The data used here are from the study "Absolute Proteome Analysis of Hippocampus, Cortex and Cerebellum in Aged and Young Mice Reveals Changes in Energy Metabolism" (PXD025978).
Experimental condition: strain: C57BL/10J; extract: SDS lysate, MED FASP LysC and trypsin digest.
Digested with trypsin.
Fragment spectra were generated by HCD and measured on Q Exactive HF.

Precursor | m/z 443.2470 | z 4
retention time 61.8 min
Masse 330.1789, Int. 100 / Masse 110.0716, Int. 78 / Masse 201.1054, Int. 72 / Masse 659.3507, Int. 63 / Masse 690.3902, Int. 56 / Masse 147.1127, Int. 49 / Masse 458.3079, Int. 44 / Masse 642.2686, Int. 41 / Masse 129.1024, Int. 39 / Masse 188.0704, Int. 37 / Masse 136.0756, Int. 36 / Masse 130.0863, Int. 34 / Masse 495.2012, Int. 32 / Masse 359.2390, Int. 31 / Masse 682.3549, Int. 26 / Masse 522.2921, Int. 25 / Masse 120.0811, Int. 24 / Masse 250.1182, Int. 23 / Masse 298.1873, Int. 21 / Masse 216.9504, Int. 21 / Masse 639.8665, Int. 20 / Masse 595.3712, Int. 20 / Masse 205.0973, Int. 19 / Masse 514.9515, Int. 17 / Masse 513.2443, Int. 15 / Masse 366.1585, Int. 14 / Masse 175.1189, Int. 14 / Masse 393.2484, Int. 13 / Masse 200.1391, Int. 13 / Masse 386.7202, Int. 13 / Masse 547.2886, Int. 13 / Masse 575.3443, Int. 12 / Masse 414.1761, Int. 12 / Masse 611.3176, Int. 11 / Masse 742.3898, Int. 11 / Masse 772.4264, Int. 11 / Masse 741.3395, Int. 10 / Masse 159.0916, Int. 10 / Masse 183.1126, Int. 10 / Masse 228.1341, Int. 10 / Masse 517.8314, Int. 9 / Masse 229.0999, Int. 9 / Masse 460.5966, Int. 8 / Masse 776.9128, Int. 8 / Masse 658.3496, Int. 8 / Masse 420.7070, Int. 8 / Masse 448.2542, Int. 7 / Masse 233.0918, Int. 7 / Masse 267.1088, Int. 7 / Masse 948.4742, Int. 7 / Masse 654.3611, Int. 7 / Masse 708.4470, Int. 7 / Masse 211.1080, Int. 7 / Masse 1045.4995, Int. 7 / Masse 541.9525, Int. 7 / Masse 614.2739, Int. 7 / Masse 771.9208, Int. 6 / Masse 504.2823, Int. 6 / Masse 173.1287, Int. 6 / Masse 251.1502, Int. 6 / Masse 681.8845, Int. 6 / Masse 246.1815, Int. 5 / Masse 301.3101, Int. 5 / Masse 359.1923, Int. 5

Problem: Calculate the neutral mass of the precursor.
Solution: 1768.959 Da; that is (m/z − 1.00728) times 4.

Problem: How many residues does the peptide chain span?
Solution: It has 15 residues.

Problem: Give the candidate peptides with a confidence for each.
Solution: INYTEDRAVLHVALR
Confidence: 99%
Next best: n/a

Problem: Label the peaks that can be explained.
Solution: 110.0716 imm(H), 136.0756 imm(Y), 175.1189 y1, 200.1391 a2, 211.1080 b2-NH3, 228.1341 b2, 298.1873 y5²⁺, 359.2390 y3, 458.3079 y4, 460.5966 y12³⁺, 514.9515 y13³⁺, 517.8314 y9²⁺, 575.3443 y10²⁺, 595.3712 y5, 639.8665 y11²⁺, 690.3902 y12²⁺, 708.4470 y6, 771.9208 y13²⁺, 772.4264 y13²⁺+i, 1045.4995 b9-NH3

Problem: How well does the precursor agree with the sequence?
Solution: Theory gives m/z 443.2469; the error is then +0.3 ppm.

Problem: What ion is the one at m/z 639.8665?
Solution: m/z 639.8665 is y11²⁺: the last 11 residues (EDRAVLHVALR), charge 2+.

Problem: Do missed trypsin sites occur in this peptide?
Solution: Missed sites: 1, after R7.